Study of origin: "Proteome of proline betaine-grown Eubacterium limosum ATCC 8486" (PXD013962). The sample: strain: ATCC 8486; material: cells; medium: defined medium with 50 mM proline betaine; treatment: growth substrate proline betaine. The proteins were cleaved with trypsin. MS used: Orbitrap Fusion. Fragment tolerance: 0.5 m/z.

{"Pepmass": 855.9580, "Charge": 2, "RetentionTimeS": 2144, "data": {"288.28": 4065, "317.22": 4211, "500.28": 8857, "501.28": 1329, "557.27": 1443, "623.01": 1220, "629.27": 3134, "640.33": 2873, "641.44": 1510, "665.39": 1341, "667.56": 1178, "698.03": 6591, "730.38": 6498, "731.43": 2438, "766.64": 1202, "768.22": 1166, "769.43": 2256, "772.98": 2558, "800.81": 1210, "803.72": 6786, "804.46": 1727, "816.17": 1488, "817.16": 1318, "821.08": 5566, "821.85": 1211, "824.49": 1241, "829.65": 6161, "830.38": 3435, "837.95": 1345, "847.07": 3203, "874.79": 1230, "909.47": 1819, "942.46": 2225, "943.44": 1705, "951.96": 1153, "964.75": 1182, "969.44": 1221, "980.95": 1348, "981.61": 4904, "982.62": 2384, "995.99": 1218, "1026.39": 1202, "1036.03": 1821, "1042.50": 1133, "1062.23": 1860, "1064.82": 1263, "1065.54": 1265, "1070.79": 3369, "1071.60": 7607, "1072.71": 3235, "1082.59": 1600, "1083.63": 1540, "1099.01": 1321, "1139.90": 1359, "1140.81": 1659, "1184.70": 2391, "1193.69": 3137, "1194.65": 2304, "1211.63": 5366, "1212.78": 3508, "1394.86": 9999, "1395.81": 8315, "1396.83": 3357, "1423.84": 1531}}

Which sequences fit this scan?
C(+57.02)GVPLIEIVTEPDIR
Confidence: high, 99%
Competing matches: none

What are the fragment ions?
- y2, 288.28
- b3, 317.22
- y4, 500.28
- y4 13C, 501.28
- y5, 629.27
- b6, 640.33
- b6 13C, 641.44
- y12(2+), 698.03
- y6, 730.38
- y6 13C, 731.43
- b7, 769.43
- y7, 829.65
- precursor-18(2+), 847.07
- y8, 942.46
- y8 13C, 943.44
- b9, 981.61
- b9 13C, 982.62
- y9, 1071.60
- y9 13C, 1072.71
- b10, 1082.59
- y10, 1184.70
- b11-18, 1193.69
- b11-18 13C, 1194.65
- b11, 1211.63
- b11 13C, 1212.78
- y12, 1394.86
- y12 13C, 1395.81
- b13, 1423.84

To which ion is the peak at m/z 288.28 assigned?
The peak at m/z 288.28 is assigned to y2, which represents the last 2 residues (IR), charge 1+.

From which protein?
Aspartyl/glutamyl-tRNA(Asn/Gln) amidotransferase subunit B (gatB, A0ABT5UP60), residues 145 to 159 (shared; other genes: 1).

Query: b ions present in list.
b3, b6, b7, b9, b10, b11 and b13.